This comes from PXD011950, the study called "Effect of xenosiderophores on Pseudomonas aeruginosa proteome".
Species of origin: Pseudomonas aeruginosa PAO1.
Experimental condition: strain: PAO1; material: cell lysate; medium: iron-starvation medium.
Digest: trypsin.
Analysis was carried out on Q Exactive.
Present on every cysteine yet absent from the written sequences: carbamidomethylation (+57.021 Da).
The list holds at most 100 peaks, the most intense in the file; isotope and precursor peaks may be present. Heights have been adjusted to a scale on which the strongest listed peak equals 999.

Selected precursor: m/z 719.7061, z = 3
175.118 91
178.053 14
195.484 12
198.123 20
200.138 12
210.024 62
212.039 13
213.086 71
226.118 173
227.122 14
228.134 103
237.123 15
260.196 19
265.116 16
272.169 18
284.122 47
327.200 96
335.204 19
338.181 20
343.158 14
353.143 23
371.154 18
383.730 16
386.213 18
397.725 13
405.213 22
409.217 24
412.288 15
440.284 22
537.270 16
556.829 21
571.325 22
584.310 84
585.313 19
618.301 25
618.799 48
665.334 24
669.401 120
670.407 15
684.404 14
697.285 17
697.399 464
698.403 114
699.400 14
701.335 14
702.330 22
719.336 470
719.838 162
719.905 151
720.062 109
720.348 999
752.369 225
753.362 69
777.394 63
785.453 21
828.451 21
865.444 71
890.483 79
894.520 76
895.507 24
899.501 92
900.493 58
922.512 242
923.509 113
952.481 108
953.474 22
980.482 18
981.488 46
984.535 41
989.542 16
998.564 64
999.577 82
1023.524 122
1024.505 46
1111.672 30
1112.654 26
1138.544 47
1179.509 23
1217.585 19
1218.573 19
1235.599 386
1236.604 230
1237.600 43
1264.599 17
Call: LDRQALPQPDASLSQQAYR, probability 0.99
Molecular formula: C92H149N29O31
Mass error: -0.4 ppm
Explained intensity: 46%
Species: Pseudomonas aeruginosa
Precursor neutral mass: 2156.096 Da
Residues whose order the peaks leave open: L1-A5
Peak annotations: 175.118 -> y1, 198.123 -> int. PQ-CO, 213.086 -> int. PD, 226.118 -> int. PQ, 227.122 -> int. PQ M+1, 284.122 -> int. PDA, 338.181 -> y2, 371.154 -> int. PDAS, 397.725 -> b7(2+), 409.217 -> y3, 537.270 -> y4, 584.310 -> b5, 585.313 -> b5 M+1, 618.301 -> y11(2+), 665.334 -> y5, 669.401 -> a6, 670.407 -> a6 M+1, 697.399 -> b6, 698.403 -> b6 M+1, 699.400 -> b6 M+2, 752.369 -> y6, 865.444 -> y7, 922.512 -> b8, 923.509 -> b8 M+1, 952.481 -> y8, 1023.524 -> y9, 1138.544 -> y10, 1217.585 -> y11-H2O, 1218.573 -> y11-NH3, 1235.599 -> y11, 1236.604 -> y11 M+1, 1237.600 -> y11 M+2